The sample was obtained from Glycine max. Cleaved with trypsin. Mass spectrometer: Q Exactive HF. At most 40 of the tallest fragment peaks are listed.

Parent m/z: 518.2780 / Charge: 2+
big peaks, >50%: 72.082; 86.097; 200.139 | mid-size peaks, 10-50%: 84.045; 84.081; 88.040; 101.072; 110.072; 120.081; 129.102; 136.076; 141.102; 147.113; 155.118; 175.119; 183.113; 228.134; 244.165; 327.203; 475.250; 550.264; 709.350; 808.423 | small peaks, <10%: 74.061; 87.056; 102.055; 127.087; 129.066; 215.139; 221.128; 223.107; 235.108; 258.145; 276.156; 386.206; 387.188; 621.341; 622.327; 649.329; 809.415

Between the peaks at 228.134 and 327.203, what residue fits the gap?
Gap: 99.069 | Match: valine (V) | Residue mass: 99.068

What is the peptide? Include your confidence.
NLVSFAQEK [high, 99%]

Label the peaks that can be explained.
86.097 Imm-L/I, 200.139 a2, 72.082 Imm-V, 120.081 Imm-F, 228.134 b2, 129.102 y1-H2O, 709.350 y6, 84.081 Imm-K-NH3, 808.423 y7, 101.072 Imm-Q, 147.113 y1, 84.045 Imm-E-H2O, 327.203 b3, 475.250 y4, 87.056 a1, 387.188 y3-NH3, 235.108 int(SF), 258.145 y2-H2O, 386.206 y3-H2O, 102.055 Imm-E, 276.156 y2

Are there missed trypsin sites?
No missed cleavages.

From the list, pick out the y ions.
y1, y2, y4, y6 and y7.